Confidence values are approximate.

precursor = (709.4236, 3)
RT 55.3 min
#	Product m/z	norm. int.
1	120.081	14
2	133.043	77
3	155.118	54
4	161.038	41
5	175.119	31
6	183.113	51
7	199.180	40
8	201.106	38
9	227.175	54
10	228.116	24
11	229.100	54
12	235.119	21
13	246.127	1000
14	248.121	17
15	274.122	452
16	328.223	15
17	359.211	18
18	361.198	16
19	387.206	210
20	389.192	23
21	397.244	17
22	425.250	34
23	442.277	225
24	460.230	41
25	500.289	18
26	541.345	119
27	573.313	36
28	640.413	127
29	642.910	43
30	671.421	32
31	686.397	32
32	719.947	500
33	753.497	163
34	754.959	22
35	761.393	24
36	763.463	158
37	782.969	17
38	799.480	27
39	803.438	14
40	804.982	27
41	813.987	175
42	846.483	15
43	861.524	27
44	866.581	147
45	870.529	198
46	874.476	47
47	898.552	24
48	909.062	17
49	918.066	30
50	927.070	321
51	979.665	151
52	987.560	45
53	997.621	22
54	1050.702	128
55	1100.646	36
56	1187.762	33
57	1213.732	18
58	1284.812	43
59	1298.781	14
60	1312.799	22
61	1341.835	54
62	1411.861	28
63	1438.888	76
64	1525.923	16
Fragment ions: y(1) (175.119), y(4) (442.277), y(5) (541.345), y(6) (640.413), y(7) (753.497), y(8) (866.581), y(9) (979.665), y(10) (1050.702), y(11) (1187.762), y(12) (1284.812), y(12)²⁺ (642.910), y(13) (1341.835), y(13)²⁺ (671.421), y(14) (1438.888), y(14)²⁺ (719.947), y(15) (1525.923), y(15)²⁺ (763.463), y(16)²⁺ (813.987), y(17)²⁺ (870.529), y(18)²⁺ (927.070), b(2) (274.122), b(3) (387.206), b(4) (500.289), y(4)-NH3 (425.250), y(16)-H2O²⁺ (804.982), y(17)-H2O²⁺ (861.524), y(18)-H2O²⁺ (918.066), a(1) (133.043), a(2) (246.127), a(3) (359.211), internal IL-CO (199.180), internal IL (227.175), internal PH (235.119), internal LLT (328.223), internal PGPH (389.192), internal PGPHA (460.230), internal PGPHAL (573.313)
Assignment: C[+57.0215]ILLTSPGPHALLLVVPLGR
Est. probability: 0.99
Molecular formula: C98H168N26O24S; Precursor error: +2.1 ppm; Backbone bonds with an ion: 16 of 19; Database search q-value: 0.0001; Protein: GTPase IMAP family member 4 (GIMAP4, Q9NUV9); Taxon: Homo sapiens

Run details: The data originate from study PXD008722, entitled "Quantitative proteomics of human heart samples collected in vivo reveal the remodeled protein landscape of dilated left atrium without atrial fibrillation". This one is from Homo sapiens. The sample: material: right atrium biopsy; clinical group: mitral valve regurgitation; fraction: 7. Enzymatic digestion was performed using trypsin. Instrument: Q Exactive (fragmentation by HCD).